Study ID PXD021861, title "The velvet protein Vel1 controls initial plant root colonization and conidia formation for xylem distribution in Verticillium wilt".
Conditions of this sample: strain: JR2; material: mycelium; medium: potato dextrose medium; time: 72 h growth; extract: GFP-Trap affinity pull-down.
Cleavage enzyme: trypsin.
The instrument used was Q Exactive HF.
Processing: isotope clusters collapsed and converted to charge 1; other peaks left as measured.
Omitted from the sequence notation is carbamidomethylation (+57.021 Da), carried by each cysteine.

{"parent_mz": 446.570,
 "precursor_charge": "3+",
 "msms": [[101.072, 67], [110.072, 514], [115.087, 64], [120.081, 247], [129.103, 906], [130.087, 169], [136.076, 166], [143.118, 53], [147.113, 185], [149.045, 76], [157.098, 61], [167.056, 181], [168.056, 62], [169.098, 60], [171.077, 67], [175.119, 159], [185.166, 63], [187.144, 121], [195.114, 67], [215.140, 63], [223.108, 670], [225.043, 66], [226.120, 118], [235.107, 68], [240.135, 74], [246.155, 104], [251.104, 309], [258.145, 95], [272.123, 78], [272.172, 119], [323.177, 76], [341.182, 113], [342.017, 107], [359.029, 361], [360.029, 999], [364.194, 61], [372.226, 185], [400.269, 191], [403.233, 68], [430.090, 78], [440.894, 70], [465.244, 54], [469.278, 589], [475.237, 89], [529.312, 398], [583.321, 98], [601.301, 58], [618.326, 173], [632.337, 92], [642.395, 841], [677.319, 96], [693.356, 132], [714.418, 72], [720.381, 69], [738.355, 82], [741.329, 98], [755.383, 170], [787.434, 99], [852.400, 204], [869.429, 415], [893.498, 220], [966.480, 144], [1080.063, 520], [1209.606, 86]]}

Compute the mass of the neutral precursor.
The value is 1336.688 Da, the product of (m/z − 1.00728) and 3.

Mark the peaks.
y1+ 147.11
y3+ 372.23
y4+ 469.28
y5+ 583.32
y6+ 720.38
y11+ 1209.61
b6+ 618.33
b7+ 755.38
b8+ 869.43
b9+ 966.48
y1-H2O+ 129.10
y1-NH3+ 130.09
y2-NH3+ 258.15
b2-NH3+ 169.10
b6-NH3+ 601.30
b7-NH3+ 738.36
b8-NH3+ 852.40
precursor-NH3+++ 440.89
internal GVD 272.12
imm. Q 101.07
imm. H 110.07
imm. F 120.08

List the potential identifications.
KGVDFAHNPPQK [secure, 99%]

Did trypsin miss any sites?
Yes, 1: after K1.

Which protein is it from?
Malate dehydrogenase (VDGE_06317, A0A444RRG8), residues 377 to 388; number of other genes with the same peptide: 1.

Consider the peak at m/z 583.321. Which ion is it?
The peak at m/z 583.321 is assigned to y5+, which represents the last 5 residues (NPPQK), charge 1+.